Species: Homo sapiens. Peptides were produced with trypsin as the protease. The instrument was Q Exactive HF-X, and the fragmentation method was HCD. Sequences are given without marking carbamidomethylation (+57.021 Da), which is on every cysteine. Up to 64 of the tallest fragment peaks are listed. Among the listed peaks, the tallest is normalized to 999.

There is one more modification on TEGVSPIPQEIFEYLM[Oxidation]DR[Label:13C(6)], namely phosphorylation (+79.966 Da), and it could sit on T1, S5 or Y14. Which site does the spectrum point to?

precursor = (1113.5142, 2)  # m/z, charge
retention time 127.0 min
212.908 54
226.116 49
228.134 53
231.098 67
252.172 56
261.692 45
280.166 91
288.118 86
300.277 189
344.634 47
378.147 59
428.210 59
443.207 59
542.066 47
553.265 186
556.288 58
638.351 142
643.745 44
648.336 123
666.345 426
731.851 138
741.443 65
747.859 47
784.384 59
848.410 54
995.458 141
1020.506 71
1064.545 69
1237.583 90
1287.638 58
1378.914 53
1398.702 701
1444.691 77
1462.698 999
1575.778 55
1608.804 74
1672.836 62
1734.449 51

The evidence from b2 at 231.098 and b3 at 288.118 fits S5 and not T1. The ion evidence from y11²⁺ at 731.851, y7 at 995.458 and y11 at 1462.698 matches a modified S5 and not a modification on Y14. With the modification at S5, the peptide reads TEGVS[Phospho]PIPQEIFEYLM[Oxidation]DR[Label:13C(6)].

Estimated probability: 0.99
Assigned peaks:
ion	m/z
y11	1462.698
y11-CH4SO	1398.702
b7-H3PO4	666.345
b6-H3PO4	553.265
y7	995.458
y11²⁺	731.851
y9	1237.583
b3	288.118
y11-H2O	1444.691
b10-H3PO4	1020.506
b2	231.098
y13	1672.836
y4	556.288
y12	1575.778
internal PQ	226.116